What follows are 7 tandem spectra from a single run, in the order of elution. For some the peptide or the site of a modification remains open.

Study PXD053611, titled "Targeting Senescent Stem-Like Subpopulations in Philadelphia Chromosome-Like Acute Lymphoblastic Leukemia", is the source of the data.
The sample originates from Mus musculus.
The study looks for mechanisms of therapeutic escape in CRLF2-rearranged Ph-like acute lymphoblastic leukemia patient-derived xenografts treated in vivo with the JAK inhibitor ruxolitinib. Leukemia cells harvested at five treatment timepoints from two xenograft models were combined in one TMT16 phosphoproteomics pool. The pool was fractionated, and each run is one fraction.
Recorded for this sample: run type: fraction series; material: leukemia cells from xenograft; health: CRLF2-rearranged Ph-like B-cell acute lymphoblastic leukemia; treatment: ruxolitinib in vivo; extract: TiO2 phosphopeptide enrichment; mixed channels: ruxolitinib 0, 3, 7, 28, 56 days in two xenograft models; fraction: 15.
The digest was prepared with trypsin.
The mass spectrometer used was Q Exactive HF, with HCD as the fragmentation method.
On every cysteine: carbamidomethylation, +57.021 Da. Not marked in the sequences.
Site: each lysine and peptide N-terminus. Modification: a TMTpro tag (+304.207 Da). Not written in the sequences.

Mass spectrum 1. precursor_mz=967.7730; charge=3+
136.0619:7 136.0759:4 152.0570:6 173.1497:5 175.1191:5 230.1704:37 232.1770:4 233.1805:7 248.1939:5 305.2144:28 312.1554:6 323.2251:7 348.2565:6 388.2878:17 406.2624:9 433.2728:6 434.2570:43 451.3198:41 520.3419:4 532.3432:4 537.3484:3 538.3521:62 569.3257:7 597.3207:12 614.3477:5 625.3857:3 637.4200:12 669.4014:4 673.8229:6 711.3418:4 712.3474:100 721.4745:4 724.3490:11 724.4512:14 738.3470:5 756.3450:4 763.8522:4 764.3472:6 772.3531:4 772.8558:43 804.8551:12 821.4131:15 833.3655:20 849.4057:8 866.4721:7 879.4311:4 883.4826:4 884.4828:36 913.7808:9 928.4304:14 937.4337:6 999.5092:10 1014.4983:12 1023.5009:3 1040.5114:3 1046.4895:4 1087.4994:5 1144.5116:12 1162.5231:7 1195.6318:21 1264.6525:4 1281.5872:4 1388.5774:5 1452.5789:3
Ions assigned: 451.3198 [y1 +K], 538.3521 [y2 +S], 637.4200 [y3 +V], 724.4512 [y4 +S], 884.4828 [y5 +C], 999.5092 [y6 +D], 1195.6318 [y8 +PV], 434.2570 [b1 +E], 597.3207 [b2 +Y], 712.3474 [b3 +D], 849.4057 [b4 +H], 520.3419 [y2-H2O], 866.4721 [y5-H2O], 1264.6525 [y9-H3PO4], 1046.4895 [y16-H3PO4 2+], 804.8551 [b11-H3PO4 2+], 406.2624 [a1], 569.3257 [a2], 821.4131 [a4], 312.1554 [PVD internal], 136.0759 [imm(Y)], 305.2144 [cleaved tag]
Matches:
1. EYDHM[Oxidation]NGSRES[Phospho]PVDCSVSK | 0.90
2. EYDHM[Oxidation]NGS[Phospho]RESPVDCSVSK | 0.05
The peaks do not settle the modification site.
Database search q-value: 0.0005
Neutral mass: 2900.297 Da

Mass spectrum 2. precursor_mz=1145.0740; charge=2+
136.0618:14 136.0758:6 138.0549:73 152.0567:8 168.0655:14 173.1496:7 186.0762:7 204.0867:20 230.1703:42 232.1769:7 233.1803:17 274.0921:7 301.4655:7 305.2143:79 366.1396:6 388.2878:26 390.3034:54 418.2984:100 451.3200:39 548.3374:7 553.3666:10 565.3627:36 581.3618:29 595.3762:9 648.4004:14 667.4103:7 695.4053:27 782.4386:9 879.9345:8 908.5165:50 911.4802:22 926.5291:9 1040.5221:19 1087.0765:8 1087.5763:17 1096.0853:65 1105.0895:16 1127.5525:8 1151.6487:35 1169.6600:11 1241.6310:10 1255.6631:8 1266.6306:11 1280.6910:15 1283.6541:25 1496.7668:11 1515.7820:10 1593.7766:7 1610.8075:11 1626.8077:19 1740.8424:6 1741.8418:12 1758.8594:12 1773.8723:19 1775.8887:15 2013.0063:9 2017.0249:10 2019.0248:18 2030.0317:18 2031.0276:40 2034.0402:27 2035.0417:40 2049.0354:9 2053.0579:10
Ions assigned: 451.3200 [y1 +K], 565.3627 [y2 +N], 418.2984 [b1 +L], 581.3618 [b2 +Y], 695.4053 [b3 +N], 782.4386 [b4 +S], 911.4802 [b5 +E], 1040.5221 [b6 +E], 1127.5525 [b7 +S], 1283.6541 [b8 +R], 548.3374 [y2-NH3], 648.4004 [y3-H3PO4], 908.5165 [y5-H3PO4], 1151.6487 [y7-H3PO4], 1280.6910 [y8-H3PO4], 1496.7668 [y10-H3PO4], 1610.8075 [y11-H3PO4], 1773.8723 [y12-H3PO4], 1266.6306 [b8-NH3], 1626.8077 [b11-H3PO4], 1740.8424 [b12-H3PO4], 390.3034 [a1], 553.3666 [a2], 667.4103 [a3], 1255.6631 [a8], 1096.0853 [precursor-H3PO4 2+], 136.0758 [imm(Y)], 305.2143 [cleaved tag], 1741.8418 [b12-H3PO4 isotope]
Matches:
1. LYNSEESRPYT[Phospho]NK | 0.99
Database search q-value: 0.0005
Neutral mass: 2288.133 Da

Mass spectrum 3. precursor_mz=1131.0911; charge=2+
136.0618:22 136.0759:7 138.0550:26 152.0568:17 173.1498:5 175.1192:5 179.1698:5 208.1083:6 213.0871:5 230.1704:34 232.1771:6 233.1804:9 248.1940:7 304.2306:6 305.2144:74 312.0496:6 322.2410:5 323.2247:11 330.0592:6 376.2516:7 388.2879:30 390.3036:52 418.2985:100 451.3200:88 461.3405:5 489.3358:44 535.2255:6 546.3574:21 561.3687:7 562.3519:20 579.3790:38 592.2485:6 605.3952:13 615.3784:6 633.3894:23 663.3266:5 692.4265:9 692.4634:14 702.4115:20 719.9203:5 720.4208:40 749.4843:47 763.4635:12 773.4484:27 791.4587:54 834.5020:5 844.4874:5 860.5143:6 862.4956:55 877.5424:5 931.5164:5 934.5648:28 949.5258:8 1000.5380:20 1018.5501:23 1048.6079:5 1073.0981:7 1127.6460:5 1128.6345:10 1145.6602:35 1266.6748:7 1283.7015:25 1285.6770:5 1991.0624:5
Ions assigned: 451.3200 [y1 +K], 579.3790 [y2 +Q], 692.4634 [y3 +L], 749.4843 [y4 +G], 877.5424 [y5 +Q], 934.5648 [y6 +G], 1048.6079 [y7 +N], 1145.6602 [y8 +P], 418.2985 [b1 +L], 489.3358 [b2 +A], 546.3574 [b3 +G], 633.3894 [b4 +S], 720.4208 [b5 +S], 791.4587 [b6 +A], 862.4956 [b7 +A], 949.5258 [b8 +S], 561.3687 [y2-H2O], 562.3519 [y2-NH3], 860.5143 [y5-NH3], 1128.6345 [y8-NH3], 615.3784 [b4-H2O], 702.4115 [b5-H2O], 773.4484 [b6-H2O], 844.4874 [b7-H2O], 931.5164 [b8-H2O], 1018.5501 [b9-H3PO4], 390.3036 [a1], 461.3405 [a2], 605.3952 [a4], 692.4265 [a5], 763.4635 [a6], 834.5020 [a7], 305.2144 [cleaved tag]
Matches:
1. LAGSSAASS[Phospho]PNGQGLQK | 0.95
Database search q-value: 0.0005
Neutral mass: 2260.168 Da

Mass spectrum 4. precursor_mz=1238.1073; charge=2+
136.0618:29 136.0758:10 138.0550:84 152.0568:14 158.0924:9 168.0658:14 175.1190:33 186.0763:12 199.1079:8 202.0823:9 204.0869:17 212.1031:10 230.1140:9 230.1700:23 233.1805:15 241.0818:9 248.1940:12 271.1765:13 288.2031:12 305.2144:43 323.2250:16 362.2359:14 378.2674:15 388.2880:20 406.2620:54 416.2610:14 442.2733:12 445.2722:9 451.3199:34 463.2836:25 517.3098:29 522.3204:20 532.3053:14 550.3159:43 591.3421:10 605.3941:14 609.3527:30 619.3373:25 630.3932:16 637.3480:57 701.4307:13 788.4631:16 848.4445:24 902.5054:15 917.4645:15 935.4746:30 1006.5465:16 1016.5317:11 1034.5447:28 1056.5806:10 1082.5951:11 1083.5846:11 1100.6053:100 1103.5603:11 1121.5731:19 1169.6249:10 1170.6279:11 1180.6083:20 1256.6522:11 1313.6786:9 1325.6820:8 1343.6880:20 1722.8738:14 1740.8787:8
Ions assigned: 175.1190 [y1 +R], 288.2031 [y2 +L], 416.2610 [y3 +Q], 517.3098 [y4 +T], 630.3932 [y5 +I], 701.4307 [y6 +A], 788.4631 [y7 +S], 902.5054 [y8 +N], 1100.6053 [y10 +PT], 406.2620 [b1 +T], 463.2836 [b2 +G], 550.3159 [b3 +S], 637.3480 [b4 +S], 848.4445 [b6 +PN], 935.4746 [b7 +S], 1034.5447 [b8 +V], 1121.5731 [b9 +S], 158.0924 [y1-NH3], 271.1765 [y2-NH3], 1082.5951 [y10-H2O], 1083.5846 [y10-NH3], 1169.6249 [y11-H3PO4], 1256.6522 [y12-H3PO4], 1343.6880 [y13-H3PO4], 1740.8787 [y17-H3PO4], 445.2722 [b2-H2O], 532.3053 [b3-H2O], 619.3373 [b4-H2O], 917.4645 [b7-H2O], 1016.5317 [b8-H2O], 1103.5603 [b9-H2O], 378.2674 [a1], 522.3204 [a3], 609.3527 [a4], 1006.5465 [a8], 199.1079 [PT internal], 202.0823 [NS internal], 212.1031 [PN internal], 230.1140 [TQ internal], 305.2144 [cleaved tag], 1170.6279 [y11-H3PO4 isotope]
Matches:
1. TGSSPNSVSSS[Phospho]PTNSAITQLR | 0.98
Neutral mass: 2474.200 Da

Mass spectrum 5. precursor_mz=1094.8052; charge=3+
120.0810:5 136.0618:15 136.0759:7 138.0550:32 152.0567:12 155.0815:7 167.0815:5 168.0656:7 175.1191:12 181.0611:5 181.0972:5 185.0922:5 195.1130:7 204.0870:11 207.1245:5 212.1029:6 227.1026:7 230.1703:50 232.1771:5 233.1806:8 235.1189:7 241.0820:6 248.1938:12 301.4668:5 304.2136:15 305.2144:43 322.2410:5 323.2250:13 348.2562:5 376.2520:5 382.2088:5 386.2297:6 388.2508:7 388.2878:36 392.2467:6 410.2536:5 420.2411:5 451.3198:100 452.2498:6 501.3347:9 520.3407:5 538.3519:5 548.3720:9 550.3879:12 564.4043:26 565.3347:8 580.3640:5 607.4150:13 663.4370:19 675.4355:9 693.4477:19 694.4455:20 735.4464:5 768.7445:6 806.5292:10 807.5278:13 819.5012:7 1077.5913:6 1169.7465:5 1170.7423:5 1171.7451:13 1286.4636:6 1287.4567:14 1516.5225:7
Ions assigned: -
Matches: not identified
Neutral mass: 3281.394 Da

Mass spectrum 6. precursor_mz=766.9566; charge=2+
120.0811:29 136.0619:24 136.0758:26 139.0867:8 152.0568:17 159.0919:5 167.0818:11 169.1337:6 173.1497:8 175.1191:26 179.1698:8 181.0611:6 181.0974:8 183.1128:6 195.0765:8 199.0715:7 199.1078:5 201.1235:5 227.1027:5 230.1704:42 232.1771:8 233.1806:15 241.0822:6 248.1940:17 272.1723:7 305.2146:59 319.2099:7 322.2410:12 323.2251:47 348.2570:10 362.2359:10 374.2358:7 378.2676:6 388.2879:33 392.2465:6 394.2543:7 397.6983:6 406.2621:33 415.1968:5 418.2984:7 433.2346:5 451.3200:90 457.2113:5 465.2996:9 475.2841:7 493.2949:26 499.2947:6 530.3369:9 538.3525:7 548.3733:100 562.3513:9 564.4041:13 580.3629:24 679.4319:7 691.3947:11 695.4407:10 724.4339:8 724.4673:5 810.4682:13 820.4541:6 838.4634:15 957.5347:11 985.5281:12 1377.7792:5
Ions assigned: 451.3200 [y1 +K], 548.3733 [y2 +P], 695.4407 [y3 +F], 406.2621 [b1 +T], 493.2949 [b2 +S], 691.3947 [b4 +PT], 838.4634 [b5 +F], 985.5281 [b6 +F], 475.2841 [b2-H2O], 820.4541 [b5-H2O], 378.2676 [a1], 465.2996 [a2], 562.3513 [a3], 810.4682 [a5], 957.5347 [a6], 120.0811 [imm(F)], 305.2146 [cleaved tag]
Matches:
1. TSPTFFPK | 0.80
Neutral mass: 1531.899 Da

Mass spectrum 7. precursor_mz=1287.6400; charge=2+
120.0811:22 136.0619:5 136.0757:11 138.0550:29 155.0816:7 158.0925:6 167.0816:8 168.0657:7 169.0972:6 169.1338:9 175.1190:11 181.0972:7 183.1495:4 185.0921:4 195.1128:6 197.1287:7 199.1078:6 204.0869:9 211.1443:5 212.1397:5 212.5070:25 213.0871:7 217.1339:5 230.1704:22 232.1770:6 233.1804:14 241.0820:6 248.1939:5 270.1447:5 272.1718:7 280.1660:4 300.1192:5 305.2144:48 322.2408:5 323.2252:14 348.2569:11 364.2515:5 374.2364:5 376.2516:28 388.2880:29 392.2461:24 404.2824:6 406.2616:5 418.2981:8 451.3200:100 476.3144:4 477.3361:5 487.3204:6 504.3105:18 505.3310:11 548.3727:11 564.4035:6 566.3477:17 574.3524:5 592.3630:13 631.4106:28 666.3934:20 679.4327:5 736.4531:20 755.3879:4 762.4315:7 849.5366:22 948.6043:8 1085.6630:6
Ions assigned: 451.3200 [y1 +K], 566.3477 [y2 +D], 679.4327 [y3 +L], 736.4531 [y4 +G], 849.5366 [y5 +L], 948.6043 [y6 +V], 1085.6630 [y7 +H], 392.2461 [b1 +S], 505.3310 [b2 +L], 592.3630 [b3 +S], 487.3204 [b2-H2O], 574.3524 [b3-H2O], 762.4315 [b5-H3PO4], 364.2515 [a1], 477.3361 [a2], 136.0757 [imm(Y)], 305.2144 [cleaved tag]
Matches:
1. SLST[Phospho]SGESLY[Phospho]HVLGLDK | 0.25
2. SLSTS[Phospho]GESLY[Phospho]HVLGLDK | 0.20
3. SLSTS[Phospho]GES[Phospho]LYHVLGLDK | 0.15
4. SLST[Phospho]SGES[Phospho]LYHVLGLDK | 0.15
The peaks do not settle the modification site.
Neutral mass: 2573.265 Da